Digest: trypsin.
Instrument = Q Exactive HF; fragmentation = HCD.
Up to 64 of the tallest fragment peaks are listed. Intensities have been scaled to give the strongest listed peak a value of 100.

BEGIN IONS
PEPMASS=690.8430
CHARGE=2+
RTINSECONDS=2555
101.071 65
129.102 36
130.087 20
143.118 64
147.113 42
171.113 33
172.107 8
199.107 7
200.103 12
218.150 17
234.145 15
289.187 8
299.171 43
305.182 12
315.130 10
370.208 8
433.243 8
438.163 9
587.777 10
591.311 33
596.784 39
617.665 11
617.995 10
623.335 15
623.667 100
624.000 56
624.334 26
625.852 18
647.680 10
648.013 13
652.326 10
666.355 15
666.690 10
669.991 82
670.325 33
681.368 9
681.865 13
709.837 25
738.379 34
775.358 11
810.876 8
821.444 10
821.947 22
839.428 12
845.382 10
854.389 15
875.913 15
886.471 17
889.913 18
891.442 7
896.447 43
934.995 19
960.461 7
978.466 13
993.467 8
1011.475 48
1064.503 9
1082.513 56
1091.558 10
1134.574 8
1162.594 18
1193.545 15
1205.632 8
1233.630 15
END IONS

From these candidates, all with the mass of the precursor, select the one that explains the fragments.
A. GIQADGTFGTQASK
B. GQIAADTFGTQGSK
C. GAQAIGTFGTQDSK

A.

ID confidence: almost certain
Ions assigned:
  147.113 y1+
  234.145 y2+
  305.182 y3+
  433.243 y4+
  591.311 y6+
  738.379 y7+
  839.428 y8+
  896.447 y9+
  1011.475 y10+
  1082.513 y11+
  171.113 b2+
  299.171 b3+
  370.208 b4+
  129.102 y1-H2O+
  130.087 y1-NH3+
  993.467 y10-H2O+
  1064.503 y11-H2O+
  1193.545 y12-NH3+
  596.784 y12-H2O++
  143.118 a2+
  315.130 internal QAD
  101.071 immonium Q